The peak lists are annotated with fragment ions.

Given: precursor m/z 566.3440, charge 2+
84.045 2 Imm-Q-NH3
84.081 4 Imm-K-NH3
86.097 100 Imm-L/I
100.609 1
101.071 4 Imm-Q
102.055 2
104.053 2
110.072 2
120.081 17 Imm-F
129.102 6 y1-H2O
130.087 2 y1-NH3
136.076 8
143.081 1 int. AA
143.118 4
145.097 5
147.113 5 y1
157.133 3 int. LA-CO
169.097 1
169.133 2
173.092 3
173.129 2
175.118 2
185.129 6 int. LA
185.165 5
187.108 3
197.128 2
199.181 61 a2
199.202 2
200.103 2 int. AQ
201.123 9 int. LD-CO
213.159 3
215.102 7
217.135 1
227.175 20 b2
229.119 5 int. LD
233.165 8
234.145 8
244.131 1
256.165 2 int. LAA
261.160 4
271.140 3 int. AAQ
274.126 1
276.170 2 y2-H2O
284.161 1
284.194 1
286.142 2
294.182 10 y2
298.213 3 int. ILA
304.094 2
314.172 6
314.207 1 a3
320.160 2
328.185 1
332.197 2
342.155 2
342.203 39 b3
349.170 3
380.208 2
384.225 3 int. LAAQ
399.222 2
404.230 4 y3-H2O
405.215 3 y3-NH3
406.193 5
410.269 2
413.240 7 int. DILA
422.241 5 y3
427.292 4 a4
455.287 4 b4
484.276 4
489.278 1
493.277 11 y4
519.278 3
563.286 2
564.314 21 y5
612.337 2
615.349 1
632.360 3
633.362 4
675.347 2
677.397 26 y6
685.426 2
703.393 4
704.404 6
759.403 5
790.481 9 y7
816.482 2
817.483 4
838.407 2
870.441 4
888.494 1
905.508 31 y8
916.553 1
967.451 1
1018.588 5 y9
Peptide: LLDILAAQFK
Chance of being right: 0.99
Competing matches: none
Share of listed intensity explained: 73% | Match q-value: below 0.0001 | Residues whose order the peaks leave open: none
Likely also present: TAFIALLEYADGEKR, 3+, precursor 566.30. Ions: b2 173.092, y1 175.118, b3 320.160, y4 489.278, y7 838.407, y8 967.451

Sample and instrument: This sample is of Maribacter sp. MAR_2009_72 origin. Experimental condition: strain: MAR_2009_72 (DSM 29384); material: cells; medium: HaHa_100V with 0.3 g/L casamino acids; treatment: galactose; dose: 2 g/L; time: harvest at OD600 0.25. Digestion of the proteins employed trypsin. Fragmentation: HCD; instrument: Q Exactive HF.